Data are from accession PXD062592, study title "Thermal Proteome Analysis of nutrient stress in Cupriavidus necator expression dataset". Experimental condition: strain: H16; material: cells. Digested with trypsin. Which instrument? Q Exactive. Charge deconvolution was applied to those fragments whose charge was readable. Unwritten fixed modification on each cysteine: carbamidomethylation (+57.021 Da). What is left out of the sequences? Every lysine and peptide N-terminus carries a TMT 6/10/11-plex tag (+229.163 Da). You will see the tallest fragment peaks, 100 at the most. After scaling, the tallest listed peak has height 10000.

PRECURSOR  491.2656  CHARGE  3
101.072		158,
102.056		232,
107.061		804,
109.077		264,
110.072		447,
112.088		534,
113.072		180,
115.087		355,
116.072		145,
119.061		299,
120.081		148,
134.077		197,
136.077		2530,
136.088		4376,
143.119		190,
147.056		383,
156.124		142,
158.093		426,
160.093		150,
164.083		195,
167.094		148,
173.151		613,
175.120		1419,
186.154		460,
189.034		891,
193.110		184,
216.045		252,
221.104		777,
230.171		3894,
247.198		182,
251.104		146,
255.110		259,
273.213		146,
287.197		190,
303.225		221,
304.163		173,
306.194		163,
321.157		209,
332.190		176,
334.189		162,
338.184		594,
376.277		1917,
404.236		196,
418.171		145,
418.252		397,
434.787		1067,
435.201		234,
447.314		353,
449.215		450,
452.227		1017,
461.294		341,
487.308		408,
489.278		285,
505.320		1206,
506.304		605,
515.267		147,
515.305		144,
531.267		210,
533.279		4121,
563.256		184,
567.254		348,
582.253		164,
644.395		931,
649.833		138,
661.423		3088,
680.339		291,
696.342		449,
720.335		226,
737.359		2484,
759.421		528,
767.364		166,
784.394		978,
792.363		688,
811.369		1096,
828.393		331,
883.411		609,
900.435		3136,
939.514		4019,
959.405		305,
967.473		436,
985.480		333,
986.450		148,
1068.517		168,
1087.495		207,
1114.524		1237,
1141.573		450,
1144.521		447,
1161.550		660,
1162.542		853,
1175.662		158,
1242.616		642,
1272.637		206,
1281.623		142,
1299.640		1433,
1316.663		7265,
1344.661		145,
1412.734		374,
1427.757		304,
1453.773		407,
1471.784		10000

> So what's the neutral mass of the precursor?
By the relation M = (m/z − 1.00728) × 3, M is 1470.775 Da.

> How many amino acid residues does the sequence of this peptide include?
8 residues in total.

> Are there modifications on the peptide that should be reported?
No modifications to list.

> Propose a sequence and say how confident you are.
* TSDYDREK (0.99)

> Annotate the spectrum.
| m/z | ion |
|---|---|
| 102.06 | immonium E |
| 112.09 | immonium R-NH3 |
| 136.08 | immonium Y |
| 230.17 | tag ion |
| 303.23 | a1 |
| 376.28 | y1 |
| 418.25 | b2 |
| 435.20 | int YDR |
| 487.31 | y2-H2O |
| 505.32 | y2 |
| 515.27 | b3-H2O |
| 533.28 | b3 |
| 644.40 | y3-NH3 |
| 661.42 | y3 |
| 696.34 | b4 |
| 759.42 | y4-NH3 |
| 811.37 | b5 |
| 939.51 | y5 |
| 967.47 | b6 |
| 1141.57 | y7 |
| 1471.78 | parent |

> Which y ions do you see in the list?
y1, y2, y3, y5 and y7.

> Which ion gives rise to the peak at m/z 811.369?
Ion b5 is the peak at m/z 811.369: the first 5 residues (TSDYD), charge 1+.